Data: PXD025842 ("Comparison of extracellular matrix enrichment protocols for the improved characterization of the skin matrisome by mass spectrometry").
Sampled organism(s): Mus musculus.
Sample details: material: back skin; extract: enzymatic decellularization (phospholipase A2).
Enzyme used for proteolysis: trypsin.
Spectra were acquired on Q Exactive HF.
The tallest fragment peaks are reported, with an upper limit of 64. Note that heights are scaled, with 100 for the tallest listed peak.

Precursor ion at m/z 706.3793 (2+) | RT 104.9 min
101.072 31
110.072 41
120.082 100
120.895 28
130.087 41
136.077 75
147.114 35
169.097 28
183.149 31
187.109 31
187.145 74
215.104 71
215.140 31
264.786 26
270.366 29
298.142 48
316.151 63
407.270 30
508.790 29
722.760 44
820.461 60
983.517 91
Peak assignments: 147.114 y1 +K, 407.270 y3 +FL, 820.461 y7, 983.517 y8 +Y, 215.104 b2 +VD, 316.151 b3 +T, 130.087 y1-17, 298.142 b3-18, 187.109 a2, 187.145 internal-TL-28, 215.140 internal-TL, 120.082 F immonium, 136.077 Y immonium
Potential peptides:
* VDTLYGEINFLK	99%
Molecular formula: C66H102N14O20
Calculated mass: 1410.7395 Da
Mass error: +3.2 ppm
Explained intensity: 72%
From protein: Keratin, type II cytoskeletal 1b (Krt77, Q6IFZ6)
Location: 292-303
Taxon: Mus musculus
Precursor neutral mass: 1410.744 Da